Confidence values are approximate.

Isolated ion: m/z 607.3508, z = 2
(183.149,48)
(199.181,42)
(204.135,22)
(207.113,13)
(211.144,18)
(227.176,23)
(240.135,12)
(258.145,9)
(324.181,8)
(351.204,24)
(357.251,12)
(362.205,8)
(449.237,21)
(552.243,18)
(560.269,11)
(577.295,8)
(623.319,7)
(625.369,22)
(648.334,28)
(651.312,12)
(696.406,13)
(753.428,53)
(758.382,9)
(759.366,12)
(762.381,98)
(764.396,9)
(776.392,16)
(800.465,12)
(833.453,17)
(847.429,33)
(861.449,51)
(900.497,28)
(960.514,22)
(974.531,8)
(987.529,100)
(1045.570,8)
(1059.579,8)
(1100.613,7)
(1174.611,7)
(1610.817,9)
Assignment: LLSFGAGPNPLK (0.99)
Monoisotopic mass: 1212.6867 Da | Intensity explained: 34% | Backbone bonds with an ion: 7 of 11 | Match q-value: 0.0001 | Protein's organism: Saccharomyces cerevisiae | Residues whose order the peaks leave open: G7-N9, P10-K12
Interpreted peaks:
199.181  a2
227.176  b2
357.251  y3
625.369  y6
696.406  y7
753.428  y8
900.497  y9
987.529  y10
1100.613  y11

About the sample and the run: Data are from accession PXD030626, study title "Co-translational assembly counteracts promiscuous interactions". Origin (species): Saccharomyces cerevisiae. Experimental condition: material: affinity pull-down eluate. Enzyme used for proteolysis: trypsin. The instrument in this experiment was Orbitrap Fusion Lumos. Fragment m/z values are singly charged equivalents where a charge could be assigned, and as recorded otherwise.